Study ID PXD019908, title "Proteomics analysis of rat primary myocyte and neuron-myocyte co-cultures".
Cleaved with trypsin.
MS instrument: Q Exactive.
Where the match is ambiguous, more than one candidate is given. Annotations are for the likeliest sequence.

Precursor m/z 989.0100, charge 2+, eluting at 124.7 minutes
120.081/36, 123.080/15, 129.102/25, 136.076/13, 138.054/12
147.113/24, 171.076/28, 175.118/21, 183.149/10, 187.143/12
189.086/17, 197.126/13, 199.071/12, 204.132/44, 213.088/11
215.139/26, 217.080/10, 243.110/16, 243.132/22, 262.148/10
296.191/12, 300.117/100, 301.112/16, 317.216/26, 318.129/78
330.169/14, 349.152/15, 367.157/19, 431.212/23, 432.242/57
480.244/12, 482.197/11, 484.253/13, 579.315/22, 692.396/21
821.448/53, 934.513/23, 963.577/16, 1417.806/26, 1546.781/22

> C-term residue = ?
Lysine, i.e. K.

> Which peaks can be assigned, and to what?
147.113 [y1 +K], 204.132 [y2 +G], 317.216 [y3 +L], 432.242 [y4 +D], 579.315 [y5 +F], 692.396 [y6 +L], 821.448 [y7 +E], 934.513 [y8 +L], 1546.781 [y14], 189.086 [b2 +TS], 318.129 [b3 +E], 431.212 [b4 +I], 129.102 [y1-H2O], 171.076 [b2-H2O], 300.117 [b3-H2O], 199.071 [SE-H2O internal], 215.139 [EI-CO internal], 217.080 [SE internal], 243.110 [NQ internal], 243.132 [EI internal], 120.081 [immonium F]

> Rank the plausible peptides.
TSEIEGANQLLELFDLGK
Posterior probability: 99%

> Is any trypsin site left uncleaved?
Missed cleavages: none.